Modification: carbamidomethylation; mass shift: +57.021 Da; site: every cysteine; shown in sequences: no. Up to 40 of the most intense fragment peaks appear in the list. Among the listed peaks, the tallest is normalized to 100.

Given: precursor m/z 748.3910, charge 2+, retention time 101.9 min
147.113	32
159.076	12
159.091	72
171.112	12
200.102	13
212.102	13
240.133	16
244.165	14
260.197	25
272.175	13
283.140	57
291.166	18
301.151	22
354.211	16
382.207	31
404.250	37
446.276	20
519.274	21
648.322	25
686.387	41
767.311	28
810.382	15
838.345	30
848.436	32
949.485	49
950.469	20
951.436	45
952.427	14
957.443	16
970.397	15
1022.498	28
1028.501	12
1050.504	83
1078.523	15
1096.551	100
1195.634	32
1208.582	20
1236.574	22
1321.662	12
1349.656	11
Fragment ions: {"y1": 147.113, "W immonium": 159.091, "y2": 260.197, "y3": 446.276, "b6": 767.311, "b7": 838.345, "b8": 951.436, "b9": 1050.504, "a10": 1208.582, "b10": 1236.574, "y11-H2O": 1321.662, "b11": 1349.656}
Candidates, best first:
#1 RMNYSDAIVWLK [0.99]
Chemical formula: C68H106N18O18S; Theoretical neutral mass: 1494.7653 Da; Explained intensity: 36%; Backbone bonds with an ion: 6 of 11; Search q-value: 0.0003; Protein's organism: Homo sapiens

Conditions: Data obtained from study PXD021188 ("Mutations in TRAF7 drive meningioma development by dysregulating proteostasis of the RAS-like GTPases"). The sample analysed here came from Homo sapiens. Recorded for this sample: material: primary meningeal cells; extract: tryptic digest, total proteome. The protease used was trypsin. The data come from Q Exactive HF.